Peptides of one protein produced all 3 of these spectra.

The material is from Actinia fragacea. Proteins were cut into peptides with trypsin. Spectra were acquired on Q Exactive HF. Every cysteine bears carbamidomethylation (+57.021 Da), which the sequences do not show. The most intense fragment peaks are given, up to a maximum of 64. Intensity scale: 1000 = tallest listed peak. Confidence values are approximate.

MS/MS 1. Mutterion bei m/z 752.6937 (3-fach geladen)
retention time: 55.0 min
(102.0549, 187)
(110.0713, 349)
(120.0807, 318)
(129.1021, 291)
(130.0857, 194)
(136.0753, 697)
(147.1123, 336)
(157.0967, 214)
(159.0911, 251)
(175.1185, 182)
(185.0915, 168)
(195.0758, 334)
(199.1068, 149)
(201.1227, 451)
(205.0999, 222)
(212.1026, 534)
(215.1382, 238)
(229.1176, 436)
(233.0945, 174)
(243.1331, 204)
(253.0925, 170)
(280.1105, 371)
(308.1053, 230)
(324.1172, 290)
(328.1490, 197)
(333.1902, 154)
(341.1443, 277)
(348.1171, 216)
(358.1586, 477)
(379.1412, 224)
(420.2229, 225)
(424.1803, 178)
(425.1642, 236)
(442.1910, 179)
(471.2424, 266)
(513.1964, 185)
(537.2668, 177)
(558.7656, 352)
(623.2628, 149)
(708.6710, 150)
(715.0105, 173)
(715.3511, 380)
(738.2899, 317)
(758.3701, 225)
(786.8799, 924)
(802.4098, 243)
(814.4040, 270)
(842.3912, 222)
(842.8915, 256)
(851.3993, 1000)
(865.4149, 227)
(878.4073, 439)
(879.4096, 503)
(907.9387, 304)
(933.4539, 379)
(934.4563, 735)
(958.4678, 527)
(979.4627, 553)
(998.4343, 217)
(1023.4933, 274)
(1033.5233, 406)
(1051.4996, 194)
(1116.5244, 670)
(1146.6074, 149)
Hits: {"NPETLEGSAGAIHNLTACSWK": "99%"}
Annotation: 147.1123 [y1], 333.1902 [y2], 420.2229 [y3], 865.4149 [y7], 979.4627 [y8], 1116.5244 [y9], 558.7656 [y9++], 758.3701 [y14++], 786.8799 [y15++], 851.3993 [y16++], 907.9387 [y17++], 958.4678 [y18++], 212.1026 [b2], 341.1443 [b3], 442.1910 [b4], 129.1021 [y1-H2O], 130.0857 [y1-NH3], 842.3912 [y16-H2O++], 842.8915 [y16-NH3++], 195.0758 [b2-NH3], 324.1172 [b3-NH3], 424.1803 [b4-H2O], 425.1642 [b4-NH3], 537.2668 [b5-H2O], 215.1382 [int(TL)], 243.1331 [int(LE)], 328.1490 [int(PET)], 102.0549 [imm(E)], 110.0713 [imm(H)], 159.0911 [imm(W)]

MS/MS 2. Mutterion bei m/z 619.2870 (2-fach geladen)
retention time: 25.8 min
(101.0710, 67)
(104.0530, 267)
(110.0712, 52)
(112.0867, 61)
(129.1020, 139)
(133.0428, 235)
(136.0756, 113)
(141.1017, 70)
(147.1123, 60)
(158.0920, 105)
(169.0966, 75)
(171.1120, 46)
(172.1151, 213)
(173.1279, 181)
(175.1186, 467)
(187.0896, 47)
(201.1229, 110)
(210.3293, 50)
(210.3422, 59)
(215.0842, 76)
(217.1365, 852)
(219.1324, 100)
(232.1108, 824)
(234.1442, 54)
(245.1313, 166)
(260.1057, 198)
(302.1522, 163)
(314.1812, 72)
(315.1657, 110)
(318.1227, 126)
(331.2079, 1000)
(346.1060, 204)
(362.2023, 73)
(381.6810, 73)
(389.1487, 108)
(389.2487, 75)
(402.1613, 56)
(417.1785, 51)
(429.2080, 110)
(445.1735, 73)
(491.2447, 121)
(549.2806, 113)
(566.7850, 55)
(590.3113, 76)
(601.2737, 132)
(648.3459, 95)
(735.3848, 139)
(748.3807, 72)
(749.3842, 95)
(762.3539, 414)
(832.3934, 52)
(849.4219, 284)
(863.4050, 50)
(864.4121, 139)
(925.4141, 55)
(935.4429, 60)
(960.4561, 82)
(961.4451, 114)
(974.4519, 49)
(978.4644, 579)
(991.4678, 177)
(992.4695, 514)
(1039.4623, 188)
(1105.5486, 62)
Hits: {"CVENSVCTLR": "99%"}
Annotation: 175.1186 [y1], 389.2487 [y3], 549.2806 [y4], 648.3459 [y5], 735.3848 [y6], 849.4219 [y7], 978.4644 [y8], 260.1057 [b2], 389.1487 [b3], 158.0920 [y1-NH3], 832.3934 [y7-NH3], 960.4561 [y8-H2O], 961.4451 [y8-NH3], 133.0428 [a1], 232.1108 [a2], 112.0867 [imm(R-NH3)]

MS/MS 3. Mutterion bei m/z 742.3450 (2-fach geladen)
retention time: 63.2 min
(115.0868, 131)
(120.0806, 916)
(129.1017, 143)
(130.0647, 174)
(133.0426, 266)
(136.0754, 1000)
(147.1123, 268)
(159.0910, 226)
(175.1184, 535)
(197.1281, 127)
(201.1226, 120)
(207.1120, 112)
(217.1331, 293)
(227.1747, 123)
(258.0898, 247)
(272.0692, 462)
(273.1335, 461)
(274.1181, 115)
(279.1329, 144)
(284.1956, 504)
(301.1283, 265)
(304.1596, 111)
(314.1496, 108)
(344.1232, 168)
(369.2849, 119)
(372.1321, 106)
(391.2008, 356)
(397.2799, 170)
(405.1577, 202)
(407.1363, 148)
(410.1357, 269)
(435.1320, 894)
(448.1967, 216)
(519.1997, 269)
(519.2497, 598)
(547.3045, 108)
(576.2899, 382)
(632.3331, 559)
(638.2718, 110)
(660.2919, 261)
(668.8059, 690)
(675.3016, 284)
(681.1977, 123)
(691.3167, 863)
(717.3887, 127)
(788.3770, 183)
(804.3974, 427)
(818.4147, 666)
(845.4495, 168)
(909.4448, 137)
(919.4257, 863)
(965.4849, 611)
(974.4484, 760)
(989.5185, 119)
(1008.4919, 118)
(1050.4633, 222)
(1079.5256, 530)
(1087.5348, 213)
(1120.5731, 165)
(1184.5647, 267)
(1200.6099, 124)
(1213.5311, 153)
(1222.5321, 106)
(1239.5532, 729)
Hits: {"FPCNFWLSQER": "99%"}
Annotation: 175.1184 [y1], 304.1596 [y2], 519.2497 [y4], 632.3331 [y5], 818.4147 [y6], 965.4849 [y7], 1079.5256 [y8], 1239.5532 [y9], 668.8059 [y10++], 405.1577 [b3], 519.1997 [b4], 1222.5321 [y9-NH3], 660.2919 [y10-NH3++], 217.1331 [a2], 372.1321 [int(PCN)], 448.1967 [int(NFW)], 120.0806 [imm(F)], 133.0426 [imm(C(cam))], 159.0910 [imm(W)]

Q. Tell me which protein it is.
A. Lipoxygenase homology domain-containing protein 1-like (LOC116308302, A0A6P8J4E4, Actinia tenebrosa).